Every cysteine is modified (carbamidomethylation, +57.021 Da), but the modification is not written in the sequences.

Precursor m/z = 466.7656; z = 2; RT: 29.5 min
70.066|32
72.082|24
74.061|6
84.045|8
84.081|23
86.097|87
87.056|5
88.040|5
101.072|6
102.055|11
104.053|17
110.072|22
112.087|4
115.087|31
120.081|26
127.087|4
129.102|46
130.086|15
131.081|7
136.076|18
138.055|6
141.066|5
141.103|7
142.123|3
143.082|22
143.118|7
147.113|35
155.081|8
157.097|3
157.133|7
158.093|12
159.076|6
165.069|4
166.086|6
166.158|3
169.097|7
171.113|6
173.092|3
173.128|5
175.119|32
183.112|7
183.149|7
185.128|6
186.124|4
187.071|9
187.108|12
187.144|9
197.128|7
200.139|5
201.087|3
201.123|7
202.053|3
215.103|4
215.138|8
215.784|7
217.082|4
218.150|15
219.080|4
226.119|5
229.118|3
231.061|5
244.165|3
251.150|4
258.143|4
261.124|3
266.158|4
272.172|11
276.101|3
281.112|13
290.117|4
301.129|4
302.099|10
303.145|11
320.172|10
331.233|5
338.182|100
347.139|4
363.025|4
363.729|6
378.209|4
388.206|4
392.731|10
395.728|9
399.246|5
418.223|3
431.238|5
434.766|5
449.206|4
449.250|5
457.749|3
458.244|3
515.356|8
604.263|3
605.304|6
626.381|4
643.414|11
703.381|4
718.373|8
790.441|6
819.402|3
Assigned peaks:
147.113	y1
218.150	y2
331.233	y3
515.356	y5
643.414	y6
790.441	y7
395.728	y7 2+
143.082	b2
290.117	b3
129.102	y1-H2O
130.086	y1-NH3
200.139	y2-H2O
201.123	y2-NH3
626.381	y6-NH3
363.729	y7-CH4SO 2+
226.119	b3-CH4SO
115.087	a2
434.766	precursor-CH4SO 2+
347.139	internal-AM(ox)Q
84.045	imm Q-NH3
84.081	imm K-NH3
86.097	imm L/I
101.072	imm Q
104.053	imm M
Top hit: AAM(ox)QALLAK (confidence 0.99)
Calculated monoisotopic mass: 931.5161 Da
Precursor error: +0.6 ppm
Measured neutral mass: 931.517 Da

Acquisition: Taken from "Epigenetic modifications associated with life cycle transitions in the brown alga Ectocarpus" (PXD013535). The sample comes from Ectocarpus siliculosus. Conditions of this sample: strain: Ec32; material: histones from isolated nuclei; extract: acid-extracted histones, SDS-PAGE gel band, protease digest. Proteolysis: trypsin. These are HCD spectra acquired on Q Exactive HF-X.